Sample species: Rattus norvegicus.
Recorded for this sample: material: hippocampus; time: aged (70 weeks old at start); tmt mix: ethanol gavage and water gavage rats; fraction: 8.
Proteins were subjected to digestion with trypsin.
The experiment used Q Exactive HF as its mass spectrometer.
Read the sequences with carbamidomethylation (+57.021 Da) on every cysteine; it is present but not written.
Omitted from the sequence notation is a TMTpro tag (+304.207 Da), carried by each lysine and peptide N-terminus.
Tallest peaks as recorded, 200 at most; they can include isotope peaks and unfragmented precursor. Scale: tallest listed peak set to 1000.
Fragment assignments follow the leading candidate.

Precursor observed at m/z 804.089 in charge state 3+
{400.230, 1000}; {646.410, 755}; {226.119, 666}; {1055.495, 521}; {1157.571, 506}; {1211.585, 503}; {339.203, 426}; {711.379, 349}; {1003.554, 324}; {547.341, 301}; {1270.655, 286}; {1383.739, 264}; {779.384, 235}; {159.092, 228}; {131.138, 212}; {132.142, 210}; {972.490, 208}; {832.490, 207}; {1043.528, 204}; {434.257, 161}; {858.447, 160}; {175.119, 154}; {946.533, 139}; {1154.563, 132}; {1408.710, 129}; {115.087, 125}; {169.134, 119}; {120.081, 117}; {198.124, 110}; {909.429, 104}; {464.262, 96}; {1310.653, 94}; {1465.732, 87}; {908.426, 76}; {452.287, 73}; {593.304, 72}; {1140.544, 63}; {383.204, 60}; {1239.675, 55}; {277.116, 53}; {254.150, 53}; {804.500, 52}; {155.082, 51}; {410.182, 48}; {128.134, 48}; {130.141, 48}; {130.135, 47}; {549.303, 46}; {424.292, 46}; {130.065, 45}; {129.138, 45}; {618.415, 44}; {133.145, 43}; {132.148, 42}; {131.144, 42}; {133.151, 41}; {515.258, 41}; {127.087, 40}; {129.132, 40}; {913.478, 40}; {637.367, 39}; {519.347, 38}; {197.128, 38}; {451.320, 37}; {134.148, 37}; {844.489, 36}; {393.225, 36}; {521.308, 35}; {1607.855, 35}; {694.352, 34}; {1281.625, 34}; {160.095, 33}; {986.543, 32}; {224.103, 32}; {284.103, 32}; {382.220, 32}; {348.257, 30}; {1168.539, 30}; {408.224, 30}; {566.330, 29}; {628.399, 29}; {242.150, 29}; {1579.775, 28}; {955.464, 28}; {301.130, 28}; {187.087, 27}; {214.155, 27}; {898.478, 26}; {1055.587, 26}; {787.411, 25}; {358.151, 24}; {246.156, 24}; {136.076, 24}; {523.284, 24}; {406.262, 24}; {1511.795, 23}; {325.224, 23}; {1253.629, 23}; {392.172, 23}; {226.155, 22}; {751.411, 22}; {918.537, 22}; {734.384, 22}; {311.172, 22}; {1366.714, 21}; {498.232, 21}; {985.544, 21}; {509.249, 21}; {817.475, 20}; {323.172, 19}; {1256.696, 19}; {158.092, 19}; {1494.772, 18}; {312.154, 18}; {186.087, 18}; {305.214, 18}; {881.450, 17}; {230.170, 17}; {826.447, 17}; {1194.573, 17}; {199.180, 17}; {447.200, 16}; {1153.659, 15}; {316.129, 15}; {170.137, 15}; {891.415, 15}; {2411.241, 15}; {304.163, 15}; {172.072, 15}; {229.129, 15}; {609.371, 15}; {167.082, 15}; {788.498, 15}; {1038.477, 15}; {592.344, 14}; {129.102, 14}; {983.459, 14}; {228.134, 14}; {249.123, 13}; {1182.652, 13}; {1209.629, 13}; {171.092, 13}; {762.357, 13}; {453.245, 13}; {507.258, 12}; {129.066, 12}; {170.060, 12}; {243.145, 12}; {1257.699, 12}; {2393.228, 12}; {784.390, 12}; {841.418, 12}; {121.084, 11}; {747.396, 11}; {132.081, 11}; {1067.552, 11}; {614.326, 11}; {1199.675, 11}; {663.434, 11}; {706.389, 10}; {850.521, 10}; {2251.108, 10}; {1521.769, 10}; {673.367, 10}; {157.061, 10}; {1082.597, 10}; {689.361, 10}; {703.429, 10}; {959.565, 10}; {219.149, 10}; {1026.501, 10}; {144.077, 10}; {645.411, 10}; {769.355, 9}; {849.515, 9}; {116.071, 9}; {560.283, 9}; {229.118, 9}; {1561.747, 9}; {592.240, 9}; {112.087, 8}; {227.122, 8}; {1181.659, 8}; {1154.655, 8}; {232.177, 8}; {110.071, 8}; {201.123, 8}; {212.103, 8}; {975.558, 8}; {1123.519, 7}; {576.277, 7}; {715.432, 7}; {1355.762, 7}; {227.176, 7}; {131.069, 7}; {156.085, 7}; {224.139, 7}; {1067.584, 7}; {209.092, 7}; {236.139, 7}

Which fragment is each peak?
y1 175.119 | y2 246.156 | y3 393.225 | y4 464.262 | y5 593.304 | y6 779.384 | y7 908.426 | y8 1055.495 | y9 1154.563 | y10 1211.585 | y11 1310.653 | b1 434.257 | b2 547.341 | b3 646.410 | b4 832.490 | b5 946.533 | b6 1003.554 | b8 1199.675 | b9 1256.696 | b10 1355.762 | y1-NH3 158.092 | y2-NH3 229.129 | y5-NH3 576.277 | y6-NH3 762.357 | y8-NH3 1038.477 | y14-NH3 1561.747 | b3-H2O 628.399 | b6-H2O 985.544 | b7-H2O 1082.597 | b8-H2O 1181.659 | b8-NH3 1182.652 | b9-NH3 1239.675 | a1 406.262 | a2 519.347 | a3 618.415 | a4 804.500 | a5 918.537 | a6 975.558 | int(GP-CO) 127.087 | int(NG-CO) 144.077 | int(GP) 155.082 | int(PV-CO) 169.134 | int(NG) 172.072 | int(PV) 197.128 | int(GPV) 254.150 | int(WN) 301.130 | int(GPVG) 311.172 | int(EW) 316.129 | int(WNG) 358.151 | int(FEWE) 592.240 | Imm-R-NH3 112.087 | Imm-F 120.081 | Imm-W 159.092 | cleaved tag 305.214 | reporter 128.134 | reporter 129.132 | reporter 129.138 | reporter 130.135 | reporter 130.141 | reporter 131.138 | reporter 131.144 | reporter 132.142 | reporter 132.148 | reporter 133.145 | reporter 133.151 | reporter 134.148 | Imm-F isotope 121.084 | int(GP) isotope 156.085 | Imm-W isotope 160.095 | int(PV-CO) isotope 170.137 | b9 isotope 1257.699

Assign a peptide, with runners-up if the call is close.
Q[+0.9840]IVWNGPVGVFEWEAFAR (0.99)

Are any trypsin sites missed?
No missed sites.